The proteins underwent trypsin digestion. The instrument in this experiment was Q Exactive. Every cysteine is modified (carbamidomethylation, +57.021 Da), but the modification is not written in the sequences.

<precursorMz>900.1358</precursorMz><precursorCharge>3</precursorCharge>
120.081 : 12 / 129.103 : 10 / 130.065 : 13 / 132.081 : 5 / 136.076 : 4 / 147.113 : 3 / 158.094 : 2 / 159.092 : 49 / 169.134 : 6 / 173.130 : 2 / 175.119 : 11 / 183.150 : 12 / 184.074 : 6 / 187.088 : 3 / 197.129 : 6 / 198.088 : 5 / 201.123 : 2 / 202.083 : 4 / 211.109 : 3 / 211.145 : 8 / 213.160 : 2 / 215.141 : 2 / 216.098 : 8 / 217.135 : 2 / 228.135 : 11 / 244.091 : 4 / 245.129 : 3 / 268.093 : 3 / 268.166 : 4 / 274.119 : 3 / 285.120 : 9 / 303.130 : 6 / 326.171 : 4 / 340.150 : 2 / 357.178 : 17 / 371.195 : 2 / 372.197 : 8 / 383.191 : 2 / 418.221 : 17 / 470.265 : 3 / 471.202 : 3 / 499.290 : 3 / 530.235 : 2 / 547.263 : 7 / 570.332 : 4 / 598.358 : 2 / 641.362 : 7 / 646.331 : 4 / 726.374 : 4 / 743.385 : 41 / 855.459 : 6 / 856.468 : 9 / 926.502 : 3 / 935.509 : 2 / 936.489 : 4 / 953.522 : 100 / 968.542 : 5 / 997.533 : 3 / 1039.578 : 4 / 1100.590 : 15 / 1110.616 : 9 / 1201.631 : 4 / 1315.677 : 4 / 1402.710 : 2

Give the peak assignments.
175.119 y1 | 418.221 y3 | 547.263 y4 | 646.331 y5 | 743.385 y6 | 372.197 y6(2+) | 856.468 y7 | 953.522 y8 | 1100.590 y9 | 1201.631 y10 | 1315.677 y11 | 1402.710 y12 | 228.135 b2 | 357.178 b3 | 470.265 b4 | 598.358 b5 | 855.459 b7 | 968.542 b8 | 1039.578 b9 | 1110.616 b10 | 158.094 y1-NH3 | 530.235 y4-NH3 | 935.509 y8-H2O | 936.489 y8-NH3 | 211.109 b2-NH3 | 340.150 b3-NH3 | 169.134 int(PV-CO) | 183.150 int(PL-CO) | 197.129 int(PV) | 198.088 int(NT-H2O) | 202.083 int(SN) | 211.145 int(PL) | 216.098 int(NT) | 217.135 int(FP-CO) | 244.091 int(NE) | 245.129 int(FP) | 274.119 int(WS) | 285.120 int(SNT-H2O) | 303.130 int(SNT) | 326.171 int(PVE) | 371.195 int(QEI) | 383.191 int(PVEG) | 499.290 int(ELKQ) | 120.081 imm F | 159.092 imm W

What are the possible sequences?
INELKQEIAAWSNTFPLPVEGWR (prob. 0.99)